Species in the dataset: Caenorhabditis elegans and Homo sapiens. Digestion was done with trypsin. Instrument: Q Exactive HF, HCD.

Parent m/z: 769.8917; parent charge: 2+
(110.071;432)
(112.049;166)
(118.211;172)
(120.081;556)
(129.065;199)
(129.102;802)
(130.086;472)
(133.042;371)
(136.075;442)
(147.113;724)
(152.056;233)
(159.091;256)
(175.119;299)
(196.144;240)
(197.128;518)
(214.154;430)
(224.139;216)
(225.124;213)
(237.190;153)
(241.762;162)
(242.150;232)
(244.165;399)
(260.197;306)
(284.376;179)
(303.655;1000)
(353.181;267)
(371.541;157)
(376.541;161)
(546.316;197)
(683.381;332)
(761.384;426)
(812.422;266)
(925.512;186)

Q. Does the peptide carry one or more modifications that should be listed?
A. No, none to report.

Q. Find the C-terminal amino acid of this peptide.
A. K = lysine.

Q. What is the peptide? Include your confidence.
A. QLQDEIEHSAQLK (confidence 99%)

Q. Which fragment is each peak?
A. imm. H (110.071), y1-H2O+ (129.102), y1-NH3+ (130.086), y1+ (147.113), a2+ (214.154), b2-H2O+ (224.139), b2-NH3+ (225.124), b2+ (242.150), y2+ (260.197), b3-NH3+ (353.181), y5+ (546.316), y6+ (683.381), p-NH3++ (761.384), y7+ (812.422), y8+ (925.512)